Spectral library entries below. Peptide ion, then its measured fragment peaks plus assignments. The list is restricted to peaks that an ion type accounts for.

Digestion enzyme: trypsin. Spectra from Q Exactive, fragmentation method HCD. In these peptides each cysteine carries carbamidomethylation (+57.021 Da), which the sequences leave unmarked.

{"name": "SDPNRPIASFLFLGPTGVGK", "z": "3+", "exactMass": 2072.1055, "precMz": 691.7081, "masses": [183.148,204.133,211.143,233.164,261.159,360.224,412.218,534.264,543.271,558.322,597.337,599.811,615.343,673.349,728.426,851.433,875.495,920.454,936.028,938.467,1085.533,1198.615,1345.684], "heights": [8,9,6,13,11,6,7,11,15,29,5,20,100,9,42,6,34,8,7,9,28,21,9], "annotation": ["PI-CO internal","y2","PI internal","FL-CO internal","FL internal","y4","PTGVG internal","b10-H2O^2+","b10^2+","y6","y7-H2O","b11^2+","y7","b12^2+","y8","b8","y9","b9-H2O","y18^2+","b9","b10","b11","b12"]}
Probability: 0.85
Could also be: SDPNRPIASFIFLGPTGVGK (0.15)

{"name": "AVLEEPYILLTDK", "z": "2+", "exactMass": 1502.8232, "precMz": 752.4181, "masses": [136.075,143.117,171.112,284.195,363.185,372.176,413.236,476.269,481.779,487.289,589.353,702.439,962.551,1073.584,1091.593,1220.634,1333.718], "heights": [13,54,62,23,13,19,15,19,13,8,23,8,100,8,44,37,29], "annotation": ["immonium Y","a2","b2","b3","y3","LEE internal","b4","y4","y8^2+","PYIL internal","y5","y6","y8","y9-H2O","y9","y10","y11"]}
Probability: 0.99